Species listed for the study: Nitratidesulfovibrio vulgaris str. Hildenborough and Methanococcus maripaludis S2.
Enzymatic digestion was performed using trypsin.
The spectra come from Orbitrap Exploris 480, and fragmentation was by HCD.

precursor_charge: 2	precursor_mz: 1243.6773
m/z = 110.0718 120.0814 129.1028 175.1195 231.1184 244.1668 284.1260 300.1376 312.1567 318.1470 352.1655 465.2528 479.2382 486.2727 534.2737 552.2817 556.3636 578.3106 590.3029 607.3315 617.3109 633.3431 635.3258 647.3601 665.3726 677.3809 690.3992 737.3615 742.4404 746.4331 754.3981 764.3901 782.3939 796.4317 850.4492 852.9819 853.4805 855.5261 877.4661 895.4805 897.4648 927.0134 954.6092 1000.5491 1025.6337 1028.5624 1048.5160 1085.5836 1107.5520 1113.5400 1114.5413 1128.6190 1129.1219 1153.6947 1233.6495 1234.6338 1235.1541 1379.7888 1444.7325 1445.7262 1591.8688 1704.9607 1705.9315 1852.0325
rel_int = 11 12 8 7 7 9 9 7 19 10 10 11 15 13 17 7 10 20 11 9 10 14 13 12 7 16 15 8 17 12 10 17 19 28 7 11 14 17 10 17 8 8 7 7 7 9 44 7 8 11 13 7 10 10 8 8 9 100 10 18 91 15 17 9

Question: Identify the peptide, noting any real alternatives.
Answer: VMSLGFFLPDPEQAVIWRGPVK 99%

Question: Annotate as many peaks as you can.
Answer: 1379.7888 y12, 1591.8688 y14, 796.4317 y14²⁺, 782.3939 b7, 742.4404 y6, 764.3901 b7-H2O, 895.4805 b8, 855.5261 y7, 690.3992 y12²⁺, 1704.9607 y15, 853.4805 y15²⁺ M+1, 635.3258 b6, 120.0814 imm(F), 465.2528 internal LGFF, 852.9819 y15²⁺, 352.1655 internal GFF, 318.1470 b3, 1129.1219 y20²⁺ M+1, 877.4661 b8-H2O, 556.3636 y5, 1153.6947 y10, 617.3109 b6-H2O, 754.3981 a7, 1235.1541 precursor-NH3²⁺, 607.3315 a6, 1028.5624 y18²⁺, 1852.0325 y16, 129.1028 y1-H2O, 1107.5520 b10, 300.1376 b3-H2O, 1025.6337 y9, 231.1184 b2, 1128.6190 y20²⁺

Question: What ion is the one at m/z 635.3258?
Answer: The peak at m/z 635.3258 belongs to b6, i.e. the first 6 residues (VMSLGF), charge 1+.

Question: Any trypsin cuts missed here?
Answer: Yes; the enzyme missed 1, after R18.